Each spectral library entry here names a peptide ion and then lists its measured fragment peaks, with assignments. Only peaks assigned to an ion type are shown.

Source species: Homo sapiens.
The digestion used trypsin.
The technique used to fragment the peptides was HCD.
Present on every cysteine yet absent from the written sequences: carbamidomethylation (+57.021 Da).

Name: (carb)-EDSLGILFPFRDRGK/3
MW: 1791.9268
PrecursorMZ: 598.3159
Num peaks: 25
129.103 67 y1-H2O
145.061 102 a1
147.113 51 y1
173.056 289 b1
201.124 78 int SL
284.196 45 int LGI
288.082 126 b2
357.104 251 b3-H2O
360.236 62 y3
375.115 130 b3
438.246 45 y7^2
470.190 59 b4-H2O
511.781 95 y8^2
545.222 49 b5
568.323 210 y9^2
624.862 116 y10^2
644.368 90 y11-H2O^2
644.856 102 y11-NH3^2
653.375 999 y11^2
709.916 239 y12^2
753.434 286 y13^2
801.939 51 y14-H2O^2
802.446 63 y14-H2O^2 13C
810.947 424 y14^2
858.455 89 y7-NH3
Certainty: 99%

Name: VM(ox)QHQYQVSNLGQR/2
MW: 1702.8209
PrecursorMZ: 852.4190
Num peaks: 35
175.118 112 y1
247.109 98 b2
266.123 134 int QH
360.195 182 y3
375.165 59 b3
448.226 100 b4-CH4SO
473.280 59 y4
484.230 120 a4
512.227 219 b4
576.288 180 b5-CH4SO
587.323 54 y5
640.278 220 b5
656.327 41 y11-H2O^2
656.821 47 y11-NH3^2
665.330 281 y11^2
674.354 556 y6
720.356 157 y12-H2O^2
720.852 185 y12-NH3^2
770.878 54 y13-CH4SO^2
771.381 93 y13-CH4SO^2 13C
773.422 358 y7
802.883 97 y13^2
820.413 999 precursor-CH4SO^2
843.408 109 precursor-H2O^2
843.904 204 precursor-NH3^2
867.411 107 b7-CH4SO
901.478 393 y8
931.403 56 b7
966.475 43 b8-CH4SO
1030.467 91 b8
1064.542 925 y9
1174.587 48 y10-H2O
1192.597 764 y10
1329.662 289 y11
1457.716 109 y12
Certainty: 99%

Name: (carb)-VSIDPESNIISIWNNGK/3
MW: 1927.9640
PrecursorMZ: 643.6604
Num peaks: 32
143.082 235 b1
147.113 38 y1
159.092 124 Imm-W
173.128 215 int SI-CO
187.108 34 y2-NH3
199.108 42 int PE-CO
201.123 103 int SI
204.134 41 y2
212.103 35 b2-H2O
227.102 159 int PE
230.114 133 b2
314.136 102 int PES
316.150 203 int SID
318.177 133 y3
325.188 112 b3-H2O
342.127 42 int DPE
428.176 171 int PESN
432.219 271 y4
541.263 213 int PESNI
601.273 118 y5-NH3
618.300 631 y5
654.348 38 int PESNII
731.387 204 y6
736.382 106 y13^2
801.385 55 y7-NH3
818.416 999 y7
914.472 99 y8-NH3
931.498 791 y8
998.483 49 b9
1044.576 47 y9
1158.628 108 y10
1245.654 169 y11
Certainty: 99%

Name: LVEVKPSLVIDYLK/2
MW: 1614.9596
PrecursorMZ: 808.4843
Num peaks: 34
102.055 64 Imm-E
129.102 999 y1-H2O
130.086 175 y1-NH3
136.075 371 Imm-Y
147.113 223 y1
157.097 28 int PS-CO
167.081 80 int PS-H2O
183.112 118 int SL-H2O
185.091 71 int PS
185.164 795 a2
201.123 170 int SL
213.159 789 b2
228.170 110 int VK
229.117 132 int VE
260.195 107 y2
280.166 144 int PSL-H2O
298.175 167 int PSL
314.204 26 a3
328.186 81 int VEV
342.201 521 b3
392.180 68 int IDY
397.242 216 int PSLV
423.260 131 y3
441.271 26 b4
491.247 28 int VIDY
510.325 30 int PSLVI
538.284 90 y4
588.353 29 y10^2
625.357 143 int PSLVID
651.367 83 y5
753.446 73 b7
1029.588 32 y9-H2O
1047.606 390 y9
1175.695 63 y10
Certainty: 99%